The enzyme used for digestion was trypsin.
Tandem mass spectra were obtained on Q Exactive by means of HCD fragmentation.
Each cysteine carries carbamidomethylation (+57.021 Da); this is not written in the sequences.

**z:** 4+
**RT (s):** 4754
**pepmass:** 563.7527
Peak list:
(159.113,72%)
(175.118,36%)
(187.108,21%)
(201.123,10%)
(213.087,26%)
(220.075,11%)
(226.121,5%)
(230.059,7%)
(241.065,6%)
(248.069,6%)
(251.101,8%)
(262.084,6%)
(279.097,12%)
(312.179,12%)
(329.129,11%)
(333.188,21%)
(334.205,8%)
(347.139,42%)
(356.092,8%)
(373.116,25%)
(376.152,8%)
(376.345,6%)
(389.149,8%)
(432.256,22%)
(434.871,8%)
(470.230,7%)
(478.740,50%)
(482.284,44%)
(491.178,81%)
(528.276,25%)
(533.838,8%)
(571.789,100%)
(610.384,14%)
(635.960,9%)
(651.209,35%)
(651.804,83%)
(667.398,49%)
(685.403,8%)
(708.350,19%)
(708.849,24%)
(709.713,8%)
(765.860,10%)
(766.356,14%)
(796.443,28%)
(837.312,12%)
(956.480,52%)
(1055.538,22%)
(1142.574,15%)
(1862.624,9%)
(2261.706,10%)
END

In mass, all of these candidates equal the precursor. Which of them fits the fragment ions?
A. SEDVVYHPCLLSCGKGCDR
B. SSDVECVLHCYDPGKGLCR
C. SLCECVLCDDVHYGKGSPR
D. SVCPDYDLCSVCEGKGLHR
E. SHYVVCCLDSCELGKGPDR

Candidate D, SVCPDYDLCSVCEGKGLHR.

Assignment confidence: 99%
Assigned peaks: a2 = 159.113 | y1 = 175.118 | b2 = 187.108 | internal-PD = 213.087 | internal-CS-CO = 220.075 | internal-CS-H2O = 230.059 | internal-CS = 248.069 | internal-DY-CO = 251.101 | internal-DY = 279.097 | y2 = 312.179 | b3-H2O = 329.129 | y6++ = 334.205 | b3 = 347.139 | internal-CPD = 373.116 | internal-PDY = 376.152 | internal-DLC = 389.149 | y11+++ = 434.871 | y8-NH3++ = 470.230 | y8++ = 478.740 | y4 = 482.284 | internal-PDYD = 491.178 | y9++ = 528.276 | y10++ = 571.789 | y5 = 610.384 | y16+++ = 635.960 | y11++ = 651.804 | y6 = 667.398 | y12++ = 708.350 | y12++ 13C = 708.849 | y13++ = 765.860 | y13++ 13C = 766.356 | y7 = 796.443 | b7 = 837.312 | y8 = 956.480 | y9 = 1055.538 | y10 = 1142.574